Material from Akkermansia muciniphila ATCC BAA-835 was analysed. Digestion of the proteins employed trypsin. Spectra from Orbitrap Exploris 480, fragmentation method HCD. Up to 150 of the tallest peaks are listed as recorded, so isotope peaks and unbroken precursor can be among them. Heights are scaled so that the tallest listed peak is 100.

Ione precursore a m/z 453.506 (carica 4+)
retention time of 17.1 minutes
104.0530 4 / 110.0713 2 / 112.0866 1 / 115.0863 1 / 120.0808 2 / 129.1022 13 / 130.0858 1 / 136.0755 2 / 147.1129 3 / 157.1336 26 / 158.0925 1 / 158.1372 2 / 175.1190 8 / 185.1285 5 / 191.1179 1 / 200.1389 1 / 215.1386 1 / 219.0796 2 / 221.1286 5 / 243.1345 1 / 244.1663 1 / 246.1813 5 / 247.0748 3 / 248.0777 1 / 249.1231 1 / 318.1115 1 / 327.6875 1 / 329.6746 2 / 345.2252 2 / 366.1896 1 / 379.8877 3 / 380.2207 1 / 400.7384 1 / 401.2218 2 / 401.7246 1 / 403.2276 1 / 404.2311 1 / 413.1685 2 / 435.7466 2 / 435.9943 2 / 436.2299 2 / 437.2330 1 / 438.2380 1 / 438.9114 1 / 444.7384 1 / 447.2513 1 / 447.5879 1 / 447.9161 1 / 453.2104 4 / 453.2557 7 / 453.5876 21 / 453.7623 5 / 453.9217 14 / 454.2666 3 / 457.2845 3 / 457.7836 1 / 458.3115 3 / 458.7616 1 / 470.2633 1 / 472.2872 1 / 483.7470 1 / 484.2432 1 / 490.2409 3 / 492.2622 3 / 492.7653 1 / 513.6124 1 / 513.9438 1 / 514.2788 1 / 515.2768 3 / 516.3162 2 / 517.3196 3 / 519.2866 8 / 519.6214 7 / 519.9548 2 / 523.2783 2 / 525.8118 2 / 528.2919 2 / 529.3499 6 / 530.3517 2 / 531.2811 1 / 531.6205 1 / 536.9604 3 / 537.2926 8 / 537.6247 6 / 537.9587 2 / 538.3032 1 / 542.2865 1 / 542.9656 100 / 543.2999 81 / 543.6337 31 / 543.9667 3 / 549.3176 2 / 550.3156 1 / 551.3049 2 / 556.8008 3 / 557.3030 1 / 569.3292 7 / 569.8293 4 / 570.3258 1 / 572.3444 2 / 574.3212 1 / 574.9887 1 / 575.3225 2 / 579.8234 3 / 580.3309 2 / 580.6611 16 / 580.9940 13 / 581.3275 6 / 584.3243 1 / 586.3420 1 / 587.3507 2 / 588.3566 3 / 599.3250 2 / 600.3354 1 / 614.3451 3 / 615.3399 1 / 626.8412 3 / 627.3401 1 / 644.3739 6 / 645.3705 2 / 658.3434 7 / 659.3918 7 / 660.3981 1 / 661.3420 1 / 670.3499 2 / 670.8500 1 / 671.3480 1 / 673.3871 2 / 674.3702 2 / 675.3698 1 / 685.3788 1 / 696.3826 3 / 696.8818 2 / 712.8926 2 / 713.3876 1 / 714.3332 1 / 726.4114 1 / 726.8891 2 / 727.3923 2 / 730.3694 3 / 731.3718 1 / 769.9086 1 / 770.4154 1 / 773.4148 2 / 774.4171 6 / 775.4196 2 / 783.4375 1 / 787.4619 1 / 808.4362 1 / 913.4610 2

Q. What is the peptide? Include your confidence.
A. AIAFRDSHIRPASTLR
Reliability: very high

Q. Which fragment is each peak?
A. immonium H at 110.0713, immonium R-NH3 at 112.0866, immonium F at 120.0808, a2 at 157.1336, y1-NH3 at 158.0925, a2 isotope at 158.1372, y1 at 175.1190, b2 at 185.1285, TL internal at 215.1386, y10+++ at 379.8877, y10+++ isotope at 380.2207, y7++ at 400.7384, y15++++ at 435.7466, y15++++ isotope at 435.9943, DSHI internal at 453.2104, y8++ at 457.2845, y8++ isotope at 457.7836, y12+++ at 470.2633, AFRD internal at 490.2409, y13+++ at 519.2866, y13+++ isotope at 519.6214, y13+++ 2nd isotope at 519.9548, y9++ at 525.8118, y14+++ at 542.9656, y14+++ isotope at 543.2999, y14+++ 2nd isotope at 543.6337, y14+++ 3rd isotope at 543.9667, y10++ at 569.3292, y10++ isotope at 569.8293, y10++ 2nd isotope at 570.3258, b10-H2O++ at 575.3225, y15+++ at 580.6611, y15+++ isotope at 580.9940, y15+++ 2nd isotope at 581.3275, b10++ at 584.3243, y11++ at 626.8412, y11++ isotope at 627.3401, y6 at 644.3739, y12-NH3++ at 696.3826, y12-NH3++ isotope at 696.8818, y13-NH3++ at 769.9086, y13-NH3++ isotope at 770.4154
Likely also present: MDAALVER [z=2] - b2 at 247.0748, b3 at 318.1115, y3 at 403.2276, y4 at 516.3162, y5 at 587.3507, y7 at 773.4148